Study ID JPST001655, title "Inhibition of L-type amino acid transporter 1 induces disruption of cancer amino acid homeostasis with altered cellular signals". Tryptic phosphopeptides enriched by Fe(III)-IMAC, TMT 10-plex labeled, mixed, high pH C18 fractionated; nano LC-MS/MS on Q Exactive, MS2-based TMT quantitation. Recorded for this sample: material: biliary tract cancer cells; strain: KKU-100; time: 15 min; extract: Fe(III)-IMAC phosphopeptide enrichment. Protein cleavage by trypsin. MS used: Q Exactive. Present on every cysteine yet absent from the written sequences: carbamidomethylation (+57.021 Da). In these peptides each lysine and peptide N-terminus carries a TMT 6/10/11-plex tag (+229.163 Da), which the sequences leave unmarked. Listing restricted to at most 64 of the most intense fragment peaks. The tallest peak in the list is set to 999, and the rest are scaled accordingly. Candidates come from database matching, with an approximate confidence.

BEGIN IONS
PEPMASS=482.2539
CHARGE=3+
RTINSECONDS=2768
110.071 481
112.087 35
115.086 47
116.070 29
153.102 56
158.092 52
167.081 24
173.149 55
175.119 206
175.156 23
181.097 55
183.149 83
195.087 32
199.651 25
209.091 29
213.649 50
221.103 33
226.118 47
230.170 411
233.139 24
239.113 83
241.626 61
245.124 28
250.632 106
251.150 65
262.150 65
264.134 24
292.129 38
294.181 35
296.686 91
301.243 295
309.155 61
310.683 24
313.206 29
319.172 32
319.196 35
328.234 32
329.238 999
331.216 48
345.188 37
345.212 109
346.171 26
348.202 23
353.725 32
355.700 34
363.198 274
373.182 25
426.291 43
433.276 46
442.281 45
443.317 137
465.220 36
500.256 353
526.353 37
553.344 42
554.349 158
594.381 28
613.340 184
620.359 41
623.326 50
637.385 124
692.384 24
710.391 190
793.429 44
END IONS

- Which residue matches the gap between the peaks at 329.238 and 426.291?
  A difference of 97.053 is observed; it matches proline (P), residue mass 97.053.

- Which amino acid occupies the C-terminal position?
  That is arginine (R).

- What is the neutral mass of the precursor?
  The neutral mass is 1443.740 Da, from (m/z − 1.00728) × 3.

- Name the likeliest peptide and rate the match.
  VPQT[+79.9663]PLHTSR (confidence 99%)

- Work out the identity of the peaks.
  175.119 → y1
262.150 → y2
363.198 → y3
500.256 → y4
250.632 → y4^2
613.340 → y5
710.391 → y6
355.700 → y6^2
329.238 → b1
426.291 → b2
554.349 → b3
158.092 → y1-NH3
245.124 → y2-NH3
345.188 → y3-H2O
346.171 → y3-NH3
241.626 → y4-H2O^2
692.384 → y6-H2O
793.429 → y7-H3PO4
637.385 → b4-H3PO4
301.243 → a1
526.353 → a3
221.103 → int. HT-H2O
226.118 → int. PQ
239.113 → int. HT
251.150 → int. LH
348.202 → int. PLH
110.071 → Imm-H
112.087 → Imm-R-NH3
230.170 → whole tag

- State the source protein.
  MAP kinase-activated protein kinase 2 (MAPKAPK2, P49137), residues 331 to 340.

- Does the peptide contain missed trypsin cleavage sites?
  It has none.

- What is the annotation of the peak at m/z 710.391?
  m/z 710.391 is due to y6, that is, the last 6 residues (PLHTSR), charge 1+.